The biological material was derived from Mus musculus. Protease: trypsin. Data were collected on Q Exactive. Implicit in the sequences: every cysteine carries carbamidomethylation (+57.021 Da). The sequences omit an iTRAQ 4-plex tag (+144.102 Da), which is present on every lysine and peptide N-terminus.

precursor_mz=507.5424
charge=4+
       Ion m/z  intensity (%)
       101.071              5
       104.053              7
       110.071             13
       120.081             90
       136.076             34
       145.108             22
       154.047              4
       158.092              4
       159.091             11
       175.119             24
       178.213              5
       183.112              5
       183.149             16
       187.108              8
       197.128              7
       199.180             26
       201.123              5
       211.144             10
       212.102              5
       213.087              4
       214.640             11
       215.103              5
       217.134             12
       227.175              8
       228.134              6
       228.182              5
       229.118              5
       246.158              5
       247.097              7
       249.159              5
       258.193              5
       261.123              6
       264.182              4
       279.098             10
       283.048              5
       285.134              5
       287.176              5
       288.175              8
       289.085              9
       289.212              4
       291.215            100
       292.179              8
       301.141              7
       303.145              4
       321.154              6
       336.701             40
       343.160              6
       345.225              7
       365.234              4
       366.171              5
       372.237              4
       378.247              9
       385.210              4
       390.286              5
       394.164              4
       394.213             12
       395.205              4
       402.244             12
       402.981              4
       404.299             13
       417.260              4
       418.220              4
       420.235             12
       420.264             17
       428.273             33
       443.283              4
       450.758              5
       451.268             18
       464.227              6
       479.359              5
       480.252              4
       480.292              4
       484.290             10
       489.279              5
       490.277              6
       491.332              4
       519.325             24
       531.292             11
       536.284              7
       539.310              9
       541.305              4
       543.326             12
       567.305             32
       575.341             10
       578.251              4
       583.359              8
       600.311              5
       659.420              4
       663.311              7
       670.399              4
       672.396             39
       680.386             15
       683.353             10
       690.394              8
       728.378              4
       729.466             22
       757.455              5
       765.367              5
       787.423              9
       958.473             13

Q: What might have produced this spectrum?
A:
1. FQFLYDVQLPIVEK, 99%

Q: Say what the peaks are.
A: 101.071 is imm(Q); 120.081 is imm(F); 136.076 is imm(Y); 145.108 is tag ion; 264.182 is a1; 291.215 is y1; 292.179 is b1; 343.160 is DVQ internal; 365.234 is y5²⁺; 402.244 is y2-H2O; 420.235 is b2; 420.264 is y2; 519.325 is y3; 539.310 is a3; 567.305 is b3; 680.386 is b4; 729.466 is y5; 958.473 is b6

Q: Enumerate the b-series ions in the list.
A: b1, b2, b3, b4 and b6.

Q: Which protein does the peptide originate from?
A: Monofunctional C1-tetrahydrofolate synthase, mitochondrial (Mthfd1l, Q3V3R1), residues 854 to 867.